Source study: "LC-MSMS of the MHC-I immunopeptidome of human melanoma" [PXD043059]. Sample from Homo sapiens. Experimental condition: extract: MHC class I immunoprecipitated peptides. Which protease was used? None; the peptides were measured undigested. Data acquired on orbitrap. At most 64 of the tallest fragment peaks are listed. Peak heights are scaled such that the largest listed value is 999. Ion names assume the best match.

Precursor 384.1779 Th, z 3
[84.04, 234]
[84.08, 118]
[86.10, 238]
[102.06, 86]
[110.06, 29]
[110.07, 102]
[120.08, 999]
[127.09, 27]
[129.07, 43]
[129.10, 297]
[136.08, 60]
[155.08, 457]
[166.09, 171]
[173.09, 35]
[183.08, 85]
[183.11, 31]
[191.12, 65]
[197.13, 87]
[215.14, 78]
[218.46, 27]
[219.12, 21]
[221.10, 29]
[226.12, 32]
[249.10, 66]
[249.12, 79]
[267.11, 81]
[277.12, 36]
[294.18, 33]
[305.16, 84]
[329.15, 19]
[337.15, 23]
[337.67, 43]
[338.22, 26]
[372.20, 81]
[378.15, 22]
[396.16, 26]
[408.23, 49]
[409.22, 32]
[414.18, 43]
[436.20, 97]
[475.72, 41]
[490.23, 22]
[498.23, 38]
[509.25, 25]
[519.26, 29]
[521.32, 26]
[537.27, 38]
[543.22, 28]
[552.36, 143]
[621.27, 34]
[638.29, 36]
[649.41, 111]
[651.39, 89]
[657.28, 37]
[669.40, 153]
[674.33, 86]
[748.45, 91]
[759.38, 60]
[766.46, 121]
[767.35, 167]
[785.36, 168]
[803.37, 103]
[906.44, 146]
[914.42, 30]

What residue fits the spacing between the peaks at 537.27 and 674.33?
Spacing 137.06 -> histidine (H), residue mass 137.06.

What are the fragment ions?
m/z 84.04: immonium E-H2O
m/z 84.08: immonium K-NH3
m/z 102.06: a1
m/z 110.07: immonium H
m/z 120.08: immonium F
m/z 166.09: y1
m/z 173.09: a2
m/z 183.08: b2-H2O
m/z 294.18: y2
m/z 329.15: y5-NH3²⁺
m/z 337.67: y5²⁺
m/z 408.23: y3
m/z 414.18: int FEH
m/z 475.72: y7²⁺
m/z 509.25: int HENK
m/z 519.26: y4-H2O
m/z 537.27: y4
m/z 543.22: int FEHE
m/z 674.33: y5
m/z 785.36: y6-H2O
m/z 803.37: y6

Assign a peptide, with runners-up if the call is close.
EAFEHENKF (secure)

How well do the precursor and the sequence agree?
The deviation from the calculated m/z of 384.1770 is +2.4 ppm.